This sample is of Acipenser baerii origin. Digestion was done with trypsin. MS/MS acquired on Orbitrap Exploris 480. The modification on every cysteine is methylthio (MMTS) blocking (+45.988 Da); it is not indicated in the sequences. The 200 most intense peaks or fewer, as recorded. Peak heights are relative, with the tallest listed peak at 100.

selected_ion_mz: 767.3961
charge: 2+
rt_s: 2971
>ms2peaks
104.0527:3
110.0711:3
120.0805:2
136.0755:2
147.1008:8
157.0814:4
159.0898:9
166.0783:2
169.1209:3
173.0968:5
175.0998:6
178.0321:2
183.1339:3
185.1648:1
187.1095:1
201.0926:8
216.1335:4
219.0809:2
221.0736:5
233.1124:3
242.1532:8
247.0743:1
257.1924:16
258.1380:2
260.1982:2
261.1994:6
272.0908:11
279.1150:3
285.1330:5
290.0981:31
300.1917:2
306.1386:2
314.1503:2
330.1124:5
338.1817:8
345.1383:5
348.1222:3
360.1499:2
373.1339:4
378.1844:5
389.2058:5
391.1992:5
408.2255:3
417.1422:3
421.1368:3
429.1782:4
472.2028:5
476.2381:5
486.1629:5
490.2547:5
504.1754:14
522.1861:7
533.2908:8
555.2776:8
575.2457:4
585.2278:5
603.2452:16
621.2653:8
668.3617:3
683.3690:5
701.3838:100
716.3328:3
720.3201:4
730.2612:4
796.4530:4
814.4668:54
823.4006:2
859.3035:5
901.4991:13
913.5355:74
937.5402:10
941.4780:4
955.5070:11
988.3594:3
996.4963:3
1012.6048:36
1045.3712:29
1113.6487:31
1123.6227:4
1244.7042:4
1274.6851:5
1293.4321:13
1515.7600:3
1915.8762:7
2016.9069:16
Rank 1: SSN[Deamidated]MTVVLPAGSLEK
Confidence in the match: very likely, 95%
Modifications: deamidation on N3; Monoisotopic mass: 1532.7756 Da; Error: +1.3 ppm; Backbone bonds with an ion: 7 of 14; Neutral mass: 1532.778 Da; Stretches of unproven order: S1-N3, P9-A10, G11-K15
Assigned peaks: y5 = 533.2908 | y7 +PA = 701.3838 | y8 +L = 814.4668 | y9 +V = 913.5355 | y10 +V = 1012.6048 | y11 +T = 1113.6487 | y12 +M = 1244.7042 | b3 +SSN[Deamidated] = 290.0981 | b4 +M = 421.1368 | b5 +T = 522.1861 | b7 +VV = 720.3201 | y7-H2O = 683.3690 | y8-H2O = 796.4530 | b3-H2O = 272.0908 | b5-H2O = 504.1754 | b6-H2O = 603.2452 | internal N[Deamidated]M-CO = 219.0809 | internal N[Deamidated]M = 247.0743 | internal TVV = 300.1917 | internal N[Deamidated]MT-H2O = 330.1124 | internal N[Deamidated]MT = 348.1222 | internal PAGSLE = 555.2776 | imm. M = 104.0527